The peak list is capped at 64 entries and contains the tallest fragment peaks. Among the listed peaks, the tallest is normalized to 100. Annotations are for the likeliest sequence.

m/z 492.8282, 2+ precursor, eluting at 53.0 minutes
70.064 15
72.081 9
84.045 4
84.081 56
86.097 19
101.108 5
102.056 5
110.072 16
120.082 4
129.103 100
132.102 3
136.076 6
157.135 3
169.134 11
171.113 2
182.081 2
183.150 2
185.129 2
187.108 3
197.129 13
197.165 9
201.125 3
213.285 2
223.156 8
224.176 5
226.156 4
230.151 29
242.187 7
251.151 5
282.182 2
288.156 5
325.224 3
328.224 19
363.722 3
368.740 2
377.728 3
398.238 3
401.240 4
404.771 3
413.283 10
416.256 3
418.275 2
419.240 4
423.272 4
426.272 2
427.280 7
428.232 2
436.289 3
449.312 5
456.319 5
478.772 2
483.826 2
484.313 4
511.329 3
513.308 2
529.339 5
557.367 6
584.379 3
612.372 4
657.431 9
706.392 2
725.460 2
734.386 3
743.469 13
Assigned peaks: 70.064 is imm(P); 72.081 is imm(V); 84.081 is imm(K-NH3); 86.097 is imm(L/I); 101.108 is a1; 132.102 is y1; 224.176 is b2-H2O; 242.187 is b2; 288.156 is int SVT; 325.224 is int KPV; 328.224 is y3; 363.722 is y7-NH3(2+); 368.740 is b7-H2O(2+); 401.240 is int LSVT; 418.275 is b8-H2O(2+); 426.272 is int VTKP; 427.280 is b8(2+); 456.319 is y4; 483.826 is precursor-H2O(2+); 484.313 is precursor-NH3(2+); 511.329 is b5-H2O; 529.339 is b5; 557.367 is y5; 657.431 is b6; 725.460 is y7-H2O; 743.469 is y7
Match: KLSVTKPVL
Confidence in the match: confident
PTMs: none
Formula: C46H85N11O12
Precursor mass error: +4.0 ppm
Intensity explained: 43%
Species: Homo sapiens
Neutral mass: 983.642 Da
Order not fixed by the main ion series: K1-L2, S3-V4, P7-V8

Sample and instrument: The material is from Homo sapiens. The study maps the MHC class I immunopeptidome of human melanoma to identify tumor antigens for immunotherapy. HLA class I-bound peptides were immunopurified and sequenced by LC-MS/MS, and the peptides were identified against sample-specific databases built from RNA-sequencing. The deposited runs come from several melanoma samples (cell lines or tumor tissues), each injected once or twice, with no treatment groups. Sample conditions: extract: MHC class I immunoprecipitated peptides. Digestion protocol: none (no protease). Instrument: orbitrap.